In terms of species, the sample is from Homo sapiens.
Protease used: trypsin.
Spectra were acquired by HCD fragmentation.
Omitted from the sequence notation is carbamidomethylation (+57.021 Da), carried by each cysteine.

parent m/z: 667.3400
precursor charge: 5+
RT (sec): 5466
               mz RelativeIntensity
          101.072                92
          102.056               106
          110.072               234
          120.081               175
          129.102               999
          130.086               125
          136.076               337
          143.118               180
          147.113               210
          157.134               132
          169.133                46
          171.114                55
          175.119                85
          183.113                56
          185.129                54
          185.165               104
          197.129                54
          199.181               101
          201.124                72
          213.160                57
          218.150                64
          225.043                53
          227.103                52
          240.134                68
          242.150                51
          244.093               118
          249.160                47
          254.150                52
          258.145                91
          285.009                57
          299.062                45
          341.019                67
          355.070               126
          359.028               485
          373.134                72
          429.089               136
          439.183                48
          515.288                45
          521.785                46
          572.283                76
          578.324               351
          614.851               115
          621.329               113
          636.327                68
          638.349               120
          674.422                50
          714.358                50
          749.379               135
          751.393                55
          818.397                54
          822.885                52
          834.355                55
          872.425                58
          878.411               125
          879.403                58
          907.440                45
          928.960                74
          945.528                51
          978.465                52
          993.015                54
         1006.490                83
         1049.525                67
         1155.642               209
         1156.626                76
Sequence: KIYTDQLN(+0.98)EEIKLVEEDKHKSEEEKEK 70%; else KIYTDQLNEEIKLVEEDKHKSEEEKEK at M+1 15%
Protein match: GTPase IMAP family member 7 (GIMAP7, Q8NHV1)
Identified fragments under the best match: y1-18 at 129.102, Y immonium at 136.076, H immonium at 110.072, y1 at 147.113, b6 at 749.379, y1-17 at 130.086, y7 at 878.411, b5 at 621.329, E immonium at 102.056, Q immonium at 101.072, y2-18 at 258.145, y8 at 1006.490, y9(2+) at 572.283, y15(2+) at 928.960, y10(2+) at 636.327, y14(2+) at 872.425, y16(2+) at 993.015, y13(2+) at 822.885, y4-18 at 515.288